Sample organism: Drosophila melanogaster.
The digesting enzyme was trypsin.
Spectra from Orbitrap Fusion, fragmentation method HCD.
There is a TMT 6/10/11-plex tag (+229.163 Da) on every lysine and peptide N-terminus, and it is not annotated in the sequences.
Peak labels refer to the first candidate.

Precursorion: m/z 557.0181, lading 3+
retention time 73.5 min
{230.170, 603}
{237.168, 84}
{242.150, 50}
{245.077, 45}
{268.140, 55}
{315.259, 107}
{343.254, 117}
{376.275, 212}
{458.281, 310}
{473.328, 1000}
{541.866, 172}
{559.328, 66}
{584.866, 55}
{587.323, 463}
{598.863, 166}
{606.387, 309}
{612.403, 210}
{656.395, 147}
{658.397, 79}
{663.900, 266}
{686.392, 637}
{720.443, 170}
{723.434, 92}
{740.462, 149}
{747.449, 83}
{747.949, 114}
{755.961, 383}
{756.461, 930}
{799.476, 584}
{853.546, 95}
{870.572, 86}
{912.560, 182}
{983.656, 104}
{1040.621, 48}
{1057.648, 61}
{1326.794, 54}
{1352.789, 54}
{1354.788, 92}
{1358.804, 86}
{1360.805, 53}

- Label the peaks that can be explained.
  * 376.275 = y1
* 473.328 = y2
* 237.168 = y2^2+
* 870.572 = y5
* 983.656 = y6
* 541.866 = y7^2+
* 606.387 = y8^2+
* 1326.794 = y9
* 663.900 = y9^2+
* 343.254 = b1
* 458.281 = b2
* 587.323 = b3
* 686.392 = b4
* 799.476 = b5
* 912.560 = b6
* 1040.621 = b7
* 598.863 = b8^2+
* 612.403 = y3-NH3
* 740.462 = y4-NH3
* 853.546 = y5-NH3
* 315.259 = a1
* 559.328 = a3
* 658.397 = a4
* 242.150 = int. LQ
* 245.077 = int. DE
* 230.170 = intact tag

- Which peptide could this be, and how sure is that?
  IDEVLLQRPK - 99%

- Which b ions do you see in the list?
  b1, b2, b3, b4, b5, b6, b7 and b8.

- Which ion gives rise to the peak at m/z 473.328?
  m/z 473.328 is y2: the last 2 residues (PK), charge 1+.

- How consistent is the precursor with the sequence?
  Using the theoretical m/z of 557.0186, one obtains an error of -0.9 ppm.

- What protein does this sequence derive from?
  Pyridoxal phosphate homeostasis protein (Dmel\CG1983, Q9VA97), residues 22 to 31.